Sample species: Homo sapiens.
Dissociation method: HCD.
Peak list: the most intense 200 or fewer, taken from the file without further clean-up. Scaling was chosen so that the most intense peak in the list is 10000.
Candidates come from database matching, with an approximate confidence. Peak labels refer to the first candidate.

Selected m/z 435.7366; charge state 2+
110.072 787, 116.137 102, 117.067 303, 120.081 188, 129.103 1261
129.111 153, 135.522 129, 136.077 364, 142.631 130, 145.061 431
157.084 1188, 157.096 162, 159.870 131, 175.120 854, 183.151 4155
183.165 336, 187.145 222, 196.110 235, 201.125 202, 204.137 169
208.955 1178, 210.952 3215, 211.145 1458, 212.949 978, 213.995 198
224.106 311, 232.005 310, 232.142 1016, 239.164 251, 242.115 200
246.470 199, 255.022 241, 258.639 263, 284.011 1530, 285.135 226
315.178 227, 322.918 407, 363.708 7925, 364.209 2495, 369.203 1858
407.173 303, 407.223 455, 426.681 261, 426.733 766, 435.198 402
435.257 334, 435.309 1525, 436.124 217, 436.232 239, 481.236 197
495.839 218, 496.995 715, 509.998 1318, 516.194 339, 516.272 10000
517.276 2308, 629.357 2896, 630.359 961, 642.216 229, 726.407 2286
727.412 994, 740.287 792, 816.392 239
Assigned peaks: 175.120 is y(1)+ +R, 232.142 is y(2)+ +G, 369.203 is y(3)+ +H, 516.272 is y(4)+ +F, 258.639 is y(4)++, 629.357 is y(5)+ +I, 315.178 is y(5)++, 726.407 is y(6)+ +P, 363.708 is y(6)++, 407.223 is y(7)++ +S, 145.061 is b(2)+ +GS, 242.115 is b(3)+ +P, 224.106 is b(3)-H2O+, 117.067 is a(2)+, 426.733 is prec-H2O++, 183.151 is PI-CO internal, 211.145 is PI internal, 285.135 is FH internal, 110.072 is Imm-H, 120.081 is Imm-F, 364.209 is y(6)++ isotope, 517.276 is y(4)+ isotope, 630.359 is y(5)+ isotope, 727.412 is y(6)+ isotope
Proposed peptides:
- GSPIFHGR	0.99
Chemical formula: C39H59N13O10
Precursor mass error: +9.0 ppm
Protein match: Protein tyrosine phosphatase domain-containing protein 1 (PTPDC1, A2A3K4)